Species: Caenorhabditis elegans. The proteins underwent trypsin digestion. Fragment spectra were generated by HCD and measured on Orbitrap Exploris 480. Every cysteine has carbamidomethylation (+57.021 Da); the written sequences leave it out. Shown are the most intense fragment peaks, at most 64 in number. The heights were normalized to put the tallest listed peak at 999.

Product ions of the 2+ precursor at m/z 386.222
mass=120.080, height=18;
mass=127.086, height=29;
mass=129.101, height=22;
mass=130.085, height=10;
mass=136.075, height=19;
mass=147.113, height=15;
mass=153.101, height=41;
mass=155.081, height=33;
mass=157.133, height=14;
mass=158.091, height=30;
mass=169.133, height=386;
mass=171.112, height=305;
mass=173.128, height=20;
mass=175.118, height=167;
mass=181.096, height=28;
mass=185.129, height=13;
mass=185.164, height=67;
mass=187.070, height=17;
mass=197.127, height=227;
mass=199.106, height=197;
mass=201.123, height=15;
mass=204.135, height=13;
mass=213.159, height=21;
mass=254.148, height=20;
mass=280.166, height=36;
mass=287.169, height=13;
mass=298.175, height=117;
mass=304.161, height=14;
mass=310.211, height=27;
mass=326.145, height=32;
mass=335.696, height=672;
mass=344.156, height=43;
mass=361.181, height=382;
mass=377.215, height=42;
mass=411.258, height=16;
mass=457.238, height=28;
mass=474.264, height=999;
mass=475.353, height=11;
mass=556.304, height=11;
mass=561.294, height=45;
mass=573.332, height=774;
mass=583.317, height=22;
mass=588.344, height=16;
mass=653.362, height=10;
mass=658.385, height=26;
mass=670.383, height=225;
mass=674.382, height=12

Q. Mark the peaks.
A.
y1: 175.12
y2: 304.16
y3: 361.18
y4: 474.26
y5: 573.33
y5++: 287.17
y6: 670.38
y6++: 335.70
b2: 199.11
b3: 298.18
b4: 411.26
y1-NH3: 158.09
y3-NH3: 344.16
y4-NH3: 457.24
y5-NH3: 556.30
y6-NH3: 653.36
b2-H2O: 181.10
b3-H2O: 280.17
a2: 171.11
p-H2O++: 377.22
int(PV-CO): 169.13
int(VL-CO): 185.16
int(GE): 187.07
int(PV): 197.13
int(VL): 213.16
int(PVL): 310.21

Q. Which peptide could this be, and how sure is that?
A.
1. TPVLGER (99%)

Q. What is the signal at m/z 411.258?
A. m/z 411.258: b4, the first 4 residues (TPVL), charge 1+.

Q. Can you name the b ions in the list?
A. b2, b3 and b4.

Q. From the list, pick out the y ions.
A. y1, y2, y3, y4, y5 and y6.